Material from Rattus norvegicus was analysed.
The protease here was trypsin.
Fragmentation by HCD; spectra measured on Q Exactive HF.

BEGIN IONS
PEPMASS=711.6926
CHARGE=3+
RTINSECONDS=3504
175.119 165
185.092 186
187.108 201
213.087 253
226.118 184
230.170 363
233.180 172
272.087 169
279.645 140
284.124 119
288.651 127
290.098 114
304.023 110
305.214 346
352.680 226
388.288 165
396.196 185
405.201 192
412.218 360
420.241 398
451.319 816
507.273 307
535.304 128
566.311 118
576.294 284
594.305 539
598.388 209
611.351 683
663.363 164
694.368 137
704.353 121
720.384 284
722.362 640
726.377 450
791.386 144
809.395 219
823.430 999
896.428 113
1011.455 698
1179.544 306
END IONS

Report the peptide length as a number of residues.
The peptide has 14 residues.

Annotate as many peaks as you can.
451.319: y1 +K(+304.21); 611.351: y2 +C(+57.02); 726.377: y3 +D; 823.430: y4 +P; 412.218: y4^2+; 420.241: b1 +(+304.21)-D; 507.273: b2 +S; 594.305: b3 +S; 722.362: b4 +Q; 809.395: b5 +S; 896.428: b6 +S; 1011.455: b7 +D; 576.294: b3-H2O; 704.353: b4-H2O; 791.386: b5-H2O; 1179.544: b9-H2O; 566.311: a3; 694.368: a4; 185.092: internal-PD-CO; 187.108: internal-VS; 213.087: internal-PD; 272.087: internal-SSD-H2O; 290.098: internal-SSD; 305.214: tag ion

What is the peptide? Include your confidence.
(+304.21)-DSSQSSDVSLPDC(+57.02)K(+304.21)
Match confidence: high